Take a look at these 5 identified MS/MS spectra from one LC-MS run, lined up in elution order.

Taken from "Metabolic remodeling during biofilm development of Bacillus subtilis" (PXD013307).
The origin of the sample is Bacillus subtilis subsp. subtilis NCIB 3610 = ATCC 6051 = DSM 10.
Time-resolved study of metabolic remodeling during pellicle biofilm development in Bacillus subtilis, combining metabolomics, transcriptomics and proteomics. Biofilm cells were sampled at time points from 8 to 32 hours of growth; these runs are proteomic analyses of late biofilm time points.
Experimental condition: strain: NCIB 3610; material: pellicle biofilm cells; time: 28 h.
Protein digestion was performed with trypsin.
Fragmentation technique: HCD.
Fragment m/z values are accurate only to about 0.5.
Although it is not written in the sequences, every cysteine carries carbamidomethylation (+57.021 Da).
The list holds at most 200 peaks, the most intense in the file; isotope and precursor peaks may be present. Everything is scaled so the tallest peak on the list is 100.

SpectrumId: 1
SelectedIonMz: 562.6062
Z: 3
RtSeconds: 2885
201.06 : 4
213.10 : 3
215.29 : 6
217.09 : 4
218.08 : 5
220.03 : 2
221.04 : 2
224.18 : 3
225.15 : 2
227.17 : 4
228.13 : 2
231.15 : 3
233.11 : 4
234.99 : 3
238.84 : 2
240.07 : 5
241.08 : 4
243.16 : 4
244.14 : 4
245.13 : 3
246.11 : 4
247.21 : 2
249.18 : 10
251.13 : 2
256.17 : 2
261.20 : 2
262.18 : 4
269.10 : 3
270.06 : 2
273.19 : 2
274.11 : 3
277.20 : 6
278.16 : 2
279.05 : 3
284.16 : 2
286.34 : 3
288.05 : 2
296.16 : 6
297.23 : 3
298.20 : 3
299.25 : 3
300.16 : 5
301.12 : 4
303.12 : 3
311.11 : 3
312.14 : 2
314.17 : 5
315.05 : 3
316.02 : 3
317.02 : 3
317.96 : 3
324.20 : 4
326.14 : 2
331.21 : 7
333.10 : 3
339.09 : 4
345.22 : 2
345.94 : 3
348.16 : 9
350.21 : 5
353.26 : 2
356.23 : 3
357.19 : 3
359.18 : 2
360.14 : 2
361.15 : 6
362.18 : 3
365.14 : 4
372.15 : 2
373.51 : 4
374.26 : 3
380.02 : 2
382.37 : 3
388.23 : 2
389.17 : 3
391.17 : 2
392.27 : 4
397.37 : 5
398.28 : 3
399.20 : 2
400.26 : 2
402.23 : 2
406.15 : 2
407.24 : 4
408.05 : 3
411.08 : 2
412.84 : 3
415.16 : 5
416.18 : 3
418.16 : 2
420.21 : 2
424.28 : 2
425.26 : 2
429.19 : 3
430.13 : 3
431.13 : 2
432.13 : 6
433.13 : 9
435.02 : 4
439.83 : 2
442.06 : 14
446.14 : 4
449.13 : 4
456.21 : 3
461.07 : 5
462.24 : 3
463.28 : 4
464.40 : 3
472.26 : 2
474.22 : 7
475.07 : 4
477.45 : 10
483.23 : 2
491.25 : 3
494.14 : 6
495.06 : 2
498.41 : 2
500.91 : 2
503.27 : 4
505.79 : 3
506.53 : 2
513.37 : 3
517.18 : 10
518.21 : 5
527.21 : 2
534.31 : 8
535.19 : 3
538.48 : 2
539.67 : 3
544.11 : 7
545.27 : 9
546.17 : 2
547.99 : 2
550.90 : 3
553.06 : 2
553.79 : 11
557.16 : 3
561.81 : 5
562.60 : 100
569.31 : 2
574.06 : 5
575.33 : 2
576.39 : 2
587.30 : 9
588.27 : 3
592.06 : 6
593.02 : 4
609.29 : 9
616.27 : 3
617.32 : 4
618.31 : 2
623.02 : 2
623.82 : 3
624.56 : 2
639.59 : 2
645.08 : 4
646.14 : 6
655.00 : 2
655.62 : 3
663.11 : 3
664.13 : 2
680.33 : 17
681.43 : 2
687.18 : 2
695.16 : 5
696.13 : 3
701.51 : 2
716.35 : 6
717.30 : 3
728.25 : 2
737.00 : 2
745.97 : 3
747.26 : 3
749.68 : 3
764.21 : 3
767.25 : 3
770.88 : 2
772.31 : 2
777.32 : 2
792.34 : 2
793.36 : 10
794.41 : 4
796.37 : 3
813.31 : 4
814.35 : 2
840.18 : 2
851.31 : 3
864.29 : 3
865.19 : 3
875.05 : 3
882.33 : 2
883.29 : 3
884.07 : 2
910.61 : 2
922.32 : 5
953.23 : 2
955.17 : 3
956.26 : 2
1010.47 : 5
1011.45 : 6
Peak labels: 218.08 (y2+) | 331.21 (y3+) | 494.14 (y4+) | 609.29 (y5+) | 680.33 (y6+) | 793.36 (y7+) | 397.37 (y7++) | 391.17 (b3+) | 495.06 (y4+ isotope) | 681.43 (y6+ isotope) | 794.41 (y7+ isotope)
Likeliest peptide: QDFSNATELADYLAK
Estimated confidence: 99%
Could also be: none close
Modifications: none | Explained intensity: 8% | Species: Bacillus subtilis | Order not fixed by the main ion series: Q1-F3, S4-E8, A14-K15

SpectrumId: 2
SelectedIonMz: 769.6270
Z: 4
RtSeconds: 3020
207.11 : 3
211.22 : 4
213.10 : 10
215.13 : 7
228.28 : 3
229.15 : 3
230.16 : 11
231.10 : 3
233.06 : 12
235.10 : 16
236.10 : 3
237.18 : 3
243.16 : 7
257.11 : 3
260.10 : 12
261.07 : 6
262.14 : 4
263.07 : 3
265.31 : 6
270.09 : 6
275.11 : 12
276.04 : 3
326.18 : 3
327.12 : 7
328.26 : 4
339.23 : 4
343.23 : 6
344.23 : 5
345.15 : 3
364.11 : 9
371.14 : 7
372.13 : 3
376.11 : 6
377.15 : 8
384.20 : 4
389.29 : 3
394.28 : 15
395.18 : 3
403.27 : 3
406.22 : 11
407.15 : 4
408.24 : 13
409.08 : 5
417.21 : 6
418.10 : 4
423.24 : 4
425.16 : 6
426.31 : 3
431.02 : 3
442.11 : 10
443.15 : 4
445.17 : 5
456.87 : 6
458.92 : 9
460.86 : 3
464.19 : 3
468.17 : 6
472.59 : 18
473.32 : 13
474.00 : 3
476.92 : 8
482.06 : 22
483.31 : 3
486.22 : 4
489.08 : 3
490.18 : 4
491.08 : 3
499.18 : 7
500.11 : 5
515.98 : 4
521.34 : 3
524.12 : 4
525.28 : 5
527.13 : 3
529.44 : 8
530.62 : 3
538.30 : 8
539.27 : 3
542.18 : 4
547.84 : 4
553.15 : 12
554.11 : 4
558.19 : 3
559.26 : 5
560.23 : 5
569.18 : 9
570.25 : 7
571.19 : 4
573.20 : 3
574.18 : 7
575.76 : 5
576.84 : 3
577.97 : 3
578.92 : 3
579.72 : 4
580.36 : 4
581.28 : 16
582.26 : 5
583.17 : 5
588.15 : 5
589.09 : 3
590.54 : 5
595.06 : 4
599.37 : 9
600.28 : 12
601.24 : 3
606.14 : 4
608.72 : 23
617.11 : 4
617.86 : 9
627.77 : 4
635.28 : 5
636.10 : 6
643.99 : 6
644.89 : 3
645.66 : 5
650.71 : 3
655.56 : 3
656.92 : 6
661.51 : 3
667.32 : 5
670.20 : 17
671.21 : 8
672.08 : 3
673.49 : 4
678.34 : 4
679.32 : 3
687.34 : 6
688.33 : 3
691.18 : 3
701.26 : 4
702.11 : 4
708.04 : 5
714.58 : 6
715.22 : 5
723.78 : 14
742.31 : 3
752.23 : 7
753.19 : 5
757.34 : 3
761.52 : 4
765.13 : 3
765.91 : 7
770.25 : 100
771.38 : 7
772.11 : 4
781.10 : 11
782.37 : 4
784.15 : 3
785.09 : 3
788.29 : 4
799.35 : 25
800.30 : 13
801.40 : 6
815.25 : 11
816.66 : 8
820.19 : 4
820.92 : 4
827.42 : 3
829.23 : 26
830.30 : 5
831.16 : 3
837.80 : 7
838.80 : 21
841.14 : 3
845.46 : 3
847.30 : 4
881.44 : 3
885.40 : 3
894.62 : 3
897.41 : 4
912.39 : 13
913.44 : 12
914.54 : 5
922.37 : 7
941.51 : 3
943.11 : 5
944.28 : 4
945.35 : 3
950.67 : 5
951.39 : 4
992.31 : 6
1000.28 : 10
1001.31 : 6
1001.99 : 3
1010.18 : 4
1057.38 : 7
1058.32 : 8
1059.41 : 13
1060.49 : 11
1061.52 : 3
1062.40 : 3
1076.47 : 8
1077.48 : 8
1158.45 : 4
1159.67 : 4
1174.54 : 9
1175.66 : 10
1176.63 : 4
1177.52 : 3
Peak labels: 275.11 (y2+) | 406.22 (y3+) | 569.18 (y4+) | 670.20 (y5+) | 799.35 (y6+) | 912.39 (y7+) | 1059.41 (y8+) | 1174.54 (y9+) | 486.22 (b4+) | 723.78 (b13++) | 837.80 (b15++) | 951.39 (b17++) | 468.17 (b4-H2O+) | 581.28 (b5-H2O+) | 233.06 (a2+) | 407.15 (y3+ isotope) | 671.21 (y5+ isotope) | 800.30 (y6+ isotope) | 1060.49 (y8+ isotope)
Likeliest peptide: EMKPLPHEITGPDNDLNDFIETYMKK
Estimated confidence: 99%
Could also be: none close
Modifications: none | Explained intensity: 16% | Species: Bacillus subtilis | Order not fixed by the main ion series: E1-P4, L5-D13, N14-D15, L16-N17

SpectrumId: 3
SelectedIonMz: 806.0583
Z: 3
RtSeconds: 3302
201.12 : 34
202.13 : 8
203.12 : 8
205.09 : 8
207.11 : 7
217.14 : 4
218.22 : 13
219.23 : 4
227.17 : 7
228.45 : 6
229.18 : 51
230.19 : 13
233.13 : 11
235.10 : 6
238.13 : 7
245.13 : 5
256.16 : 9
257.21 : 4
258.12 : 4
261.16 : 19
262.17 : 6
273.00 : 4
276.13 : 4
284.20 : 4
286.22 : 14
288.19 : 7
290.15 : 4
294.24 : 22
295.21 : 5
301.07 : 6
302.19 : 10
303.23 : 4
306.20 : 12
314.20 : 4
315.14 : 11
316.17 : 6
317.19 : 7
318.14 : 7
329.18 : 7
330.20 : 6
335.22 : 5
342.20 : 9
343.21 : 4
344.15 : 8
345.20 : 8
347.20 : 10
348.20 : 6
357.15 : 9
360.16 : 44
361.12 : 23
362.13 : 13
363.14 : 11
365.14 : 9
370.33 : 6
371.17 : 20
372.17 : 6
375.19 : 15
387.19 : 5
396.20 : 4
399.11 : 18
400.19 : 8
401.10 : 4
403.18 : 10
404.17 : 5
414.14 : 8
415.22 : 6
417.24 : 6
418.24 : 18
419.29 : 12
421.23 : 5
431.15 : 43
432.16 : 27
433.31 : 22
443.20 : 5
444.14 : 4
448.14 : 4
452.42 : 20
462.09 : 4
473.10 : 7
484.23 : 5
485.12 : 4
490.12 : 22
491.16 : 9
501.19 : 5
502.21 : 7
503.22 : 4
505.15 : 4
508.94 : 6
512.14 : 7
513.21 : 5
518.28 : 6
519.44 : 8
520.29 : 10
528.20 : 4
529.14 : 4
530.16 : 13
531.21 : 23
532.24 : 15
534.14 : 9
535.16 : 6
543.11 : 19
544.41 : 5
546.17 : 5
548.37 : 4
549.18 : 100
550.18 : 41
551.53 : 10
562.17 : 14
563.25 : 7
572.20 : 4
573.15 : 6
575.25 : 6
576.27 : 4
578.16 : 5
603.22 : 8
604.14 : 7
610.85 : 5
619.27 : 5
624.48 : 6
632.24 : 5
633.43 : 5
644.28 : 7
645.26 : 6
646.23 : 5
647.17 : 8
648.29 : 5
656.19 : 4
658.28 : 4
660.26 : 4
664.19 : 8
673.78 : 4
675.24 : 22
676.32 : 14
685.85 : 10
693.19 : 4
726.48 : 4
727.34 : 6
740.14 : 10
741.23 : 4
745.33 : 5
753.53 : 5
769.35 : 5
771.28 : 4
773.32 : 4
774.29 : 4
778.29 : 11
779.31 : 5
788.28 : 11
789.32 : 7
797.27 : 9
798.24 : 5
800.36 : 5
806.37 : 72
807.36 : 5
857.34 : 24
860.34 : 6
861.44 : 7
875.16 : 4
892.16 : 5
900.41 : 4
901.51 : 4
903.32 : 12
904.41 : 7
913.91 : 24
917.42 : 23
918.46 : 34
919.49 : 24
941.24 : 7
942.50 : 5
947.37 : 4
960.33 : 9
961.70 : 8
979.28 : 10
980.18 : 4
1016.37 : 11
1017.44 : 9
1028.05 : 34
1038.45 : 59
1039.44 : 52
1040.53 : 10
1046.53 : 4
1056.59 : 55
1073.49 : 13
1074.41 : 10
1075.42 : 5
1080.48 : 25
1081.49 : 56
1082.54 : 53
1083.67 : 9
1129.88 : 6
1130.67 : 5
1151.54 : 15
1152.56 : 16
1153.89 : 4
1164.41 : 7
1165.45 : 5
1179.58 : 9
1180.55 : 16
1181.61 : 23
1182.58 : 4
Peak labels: 294.24 (y2+) | 365.14 (y3+) | 452.42 (y4+) | 549.18 (y5+) | 778.29 (y7+) | 1038.45 (y9+) | 1151.54 (y10+) | 979.28 (y17++) | 306.20 (b3+) | 347.20 (y3-H2O+) | 550.18 (y5+ isotope) | 779.31 (y7+ isotope)
Likeliest peptide: TGFGPMLGGFHYLPYNDPSAFK
Estimated confidence: 90%
Could also be: none close
Modifications: none | Explained intensity: 14% | Species: Bacillus subtilis | Order not fixed by the main ion series: T1-F3, G4-P5, M6-Y12, P14-Y15, N16-D17, F21-K22

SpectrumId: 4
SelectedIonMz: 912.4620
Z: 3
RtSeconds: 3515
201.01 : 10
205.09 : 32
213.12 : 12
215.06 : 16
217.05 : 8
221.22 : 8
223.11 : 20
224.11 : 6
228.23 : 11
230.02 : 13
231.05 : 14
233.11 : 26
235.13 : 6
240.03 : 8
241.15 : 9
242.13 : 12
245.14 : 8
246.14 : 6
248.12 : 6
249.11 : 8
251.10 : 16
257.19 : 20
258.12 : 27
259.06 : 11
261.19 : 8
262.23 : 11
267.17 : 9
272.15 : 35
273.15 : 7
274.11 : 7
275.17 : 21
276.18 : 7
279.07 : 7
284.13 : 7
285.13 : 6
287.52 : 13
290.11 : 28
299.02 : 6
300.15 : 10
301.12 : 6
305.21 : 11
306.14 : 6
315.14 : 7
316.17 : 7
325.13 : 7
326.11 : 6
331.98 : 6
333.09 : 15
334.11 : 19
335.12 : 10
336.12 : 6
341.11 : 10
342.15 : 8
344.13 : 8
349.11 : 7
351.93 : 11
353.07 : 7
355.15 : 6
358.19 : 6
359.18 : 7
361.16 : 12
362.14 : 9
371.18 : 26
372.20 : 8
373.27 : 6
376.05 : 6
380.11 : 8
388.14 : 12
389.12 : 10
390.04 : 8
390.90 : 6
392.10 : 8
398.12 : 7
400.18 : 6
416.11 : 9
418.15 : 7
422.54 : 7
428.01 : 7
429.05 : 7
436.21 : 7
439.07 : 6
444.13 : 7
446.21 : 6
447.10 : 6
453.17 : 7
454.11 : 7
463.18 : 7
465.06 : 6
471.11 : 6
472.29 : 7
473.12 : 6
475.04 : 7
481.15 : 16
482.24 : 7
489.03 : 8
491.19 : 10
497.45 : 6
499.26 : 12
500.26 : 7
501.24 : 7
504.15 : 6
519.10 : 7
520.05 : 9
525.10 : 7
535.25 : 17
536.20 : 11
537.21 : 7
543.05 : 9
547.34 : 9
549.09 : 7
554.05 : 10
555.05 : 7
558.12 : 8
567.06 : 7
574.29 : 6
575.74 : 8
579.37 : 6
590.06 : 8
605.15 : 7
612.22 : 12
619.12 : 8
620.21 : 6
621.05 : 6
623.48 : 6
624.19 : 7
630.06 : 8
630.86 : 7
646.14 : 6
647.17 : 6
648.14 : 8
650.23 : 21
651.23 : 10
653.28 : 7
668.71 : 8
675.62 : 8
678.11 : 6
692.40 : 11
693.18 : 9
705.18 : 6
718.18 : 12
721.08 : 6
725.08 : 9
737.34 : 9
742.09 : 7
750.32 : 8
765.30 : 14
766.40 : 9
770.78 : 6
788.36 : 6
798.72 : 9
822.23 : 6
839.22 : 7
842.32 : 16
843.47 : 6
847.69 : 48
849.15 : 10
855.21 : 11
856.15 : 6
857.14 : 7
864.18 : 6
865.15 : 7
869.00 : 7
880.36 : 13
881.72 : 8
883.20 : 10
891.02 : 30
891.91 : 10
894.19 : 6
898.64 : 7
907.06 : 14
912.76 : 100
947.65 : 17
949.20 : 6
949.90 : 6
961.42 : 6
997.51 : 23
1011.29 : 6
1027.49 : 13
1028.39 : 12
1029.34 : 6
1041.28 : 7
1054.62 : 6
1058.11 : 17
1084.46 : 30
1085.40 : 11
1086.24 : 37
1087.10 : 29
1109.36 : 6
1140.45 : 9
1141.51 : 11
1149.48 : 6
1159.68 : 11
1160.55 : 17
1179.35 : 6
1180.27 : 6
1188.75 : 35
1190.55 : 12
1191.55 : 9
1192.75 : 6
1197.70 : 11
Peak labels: 274.11 (y2+) | 371.18 (y3+) | 1027.49 (y9+) | 1190.55 (y10+) | 721.08 (y12++) | 847.69 (y15++) | 891.02 (y16++) | 947.65 (y17++) | 997.51 (y18++) | 251.10 (b2+) | 842.32 (b7+) | 233.11 (b2-H2O+) | 334.11 (b3-H2O+) | 223.11 (a2+) | 499.26 (y4+ or b4+) | 612.22 (y5+ or b5-H2O+) | 372.20 (y3+ isotope) | 843.47 (b7+ isotope) | 1191.55 (y10+ isotope)
Likeliest peptide: SYTFMIVLSPVGSYYGDDQLKPVR
Estimated confidence: 99%
Could also be: none close
Modifications: none | Explained intensity: 15% | Species: Bacillus subtilis | Order not fixed by the main ion series: S1-Y2, T3-I6, P10-G12, S13-Y14, G16-K21, V23-R24

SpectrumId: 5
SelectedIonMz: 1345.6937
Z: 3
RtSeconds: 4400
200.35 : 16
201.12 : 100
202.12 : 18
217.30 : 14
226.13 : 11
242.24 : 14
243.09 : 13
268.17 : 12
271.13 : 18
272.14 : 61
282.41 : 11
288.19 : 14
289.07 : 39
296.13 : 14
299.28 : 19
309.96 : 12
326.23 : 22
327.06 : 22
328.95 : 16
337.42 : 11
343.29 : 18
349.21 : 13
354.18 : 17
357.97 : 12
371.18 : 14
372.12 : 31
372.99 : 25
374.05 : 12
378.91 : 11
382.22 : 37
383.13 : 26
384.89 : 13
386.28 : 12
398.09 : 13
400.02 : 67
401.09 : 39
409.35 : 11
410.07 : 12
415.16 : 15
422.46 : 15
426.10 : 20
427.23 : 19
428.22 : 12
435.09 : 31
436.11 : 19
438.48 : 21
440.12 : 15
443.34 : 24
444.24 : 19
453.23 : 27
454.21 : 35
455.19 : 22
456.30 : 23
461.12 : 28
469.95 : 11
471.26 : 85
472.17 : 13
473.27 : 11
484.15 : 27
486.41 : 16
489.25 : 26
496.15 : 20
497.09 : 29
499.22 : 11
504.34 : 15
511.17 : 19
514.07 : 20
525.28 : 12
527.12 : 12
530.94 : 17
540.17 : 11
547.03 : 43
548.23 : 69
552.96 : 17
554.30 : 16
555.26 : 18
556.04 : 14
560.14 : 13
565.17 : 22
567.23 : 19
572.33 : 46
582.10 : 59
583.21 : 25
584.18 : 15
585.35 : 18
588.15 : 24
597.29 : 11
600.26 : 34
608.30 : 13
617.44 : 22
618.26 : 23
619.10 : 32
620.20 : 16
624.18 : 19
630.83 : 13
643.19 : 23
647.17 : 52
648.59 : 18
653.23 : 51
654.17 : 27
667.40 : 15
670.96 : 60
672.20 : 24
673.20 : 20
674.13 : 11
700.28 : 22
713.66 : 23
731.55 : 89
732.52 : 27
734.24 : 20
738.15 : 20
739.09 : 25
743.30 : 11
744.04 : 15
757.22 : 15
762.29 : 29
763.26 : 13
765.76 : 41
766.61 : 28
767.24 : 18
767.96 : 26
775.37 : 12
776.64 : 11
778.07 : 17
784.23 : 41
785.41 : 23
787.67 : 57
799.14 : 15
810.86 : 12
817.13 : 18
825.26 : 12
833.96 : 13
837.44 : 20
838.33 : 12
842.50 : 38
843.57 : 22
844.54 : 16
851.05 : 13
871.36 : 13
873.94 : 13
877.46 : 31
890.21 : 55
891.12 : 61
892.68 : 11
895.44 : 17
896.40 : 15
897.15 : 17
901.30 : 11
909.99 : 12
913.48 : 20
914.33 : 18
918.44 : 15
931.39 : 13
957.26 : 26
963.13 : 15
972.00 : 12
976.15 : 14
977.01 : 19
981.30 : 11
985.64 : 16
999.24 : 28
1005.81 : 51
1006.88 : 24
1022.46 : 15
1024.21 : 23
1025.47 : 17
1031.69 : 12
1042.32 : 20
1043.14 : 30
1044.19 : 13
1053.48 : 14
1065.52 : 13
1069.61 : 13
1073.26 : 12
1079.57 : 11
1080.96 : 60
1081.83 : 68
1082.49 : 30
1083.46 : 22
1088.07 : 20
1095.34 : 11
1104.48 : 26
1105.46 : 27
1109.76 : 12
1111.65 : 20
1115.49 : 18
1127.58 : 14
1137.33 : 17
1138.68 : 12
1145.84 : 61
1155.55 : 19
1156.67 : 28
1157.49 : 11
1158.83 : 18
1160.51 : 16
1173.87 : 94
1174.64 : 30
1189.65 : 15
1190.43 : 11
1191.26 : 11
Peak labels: 435.09 (y3+) | 548.23 (y4+) | 647.17 (y5+) | 762.29 (y6+) | 890.21 (y7+) | 1104.48 (y9+) | 1080.96 (y18++) | 1173.87 (y20++) | 201.12 (b2+) | 272.14 (b3+) | 400.02 (b4+) | 471.26 (b5+) | 600.26 (b6+) | 784.23 (b8+) | 1042.32 (b10+) | 1155.55 (b11+) | 1043.14 (b19++) | 472.17 (b5+ isotope) | 763.26 (y6+ isotope) | 785.41 (b8+ isotope)
Likeliest peptide: TVAQAEALEEILEEYGKPIDYVINIEVDKDVLMER
Estimated confidence: 99%
Could also be: none close
Modifications: none | Explained intensity: 20% | Species: Bacillus subtilis | Order not fixed by the main ion series: T1-V2, A7-L8, L12-Y15, G16-K17, P18-I19, D20-E26, V27-D28, M33-R35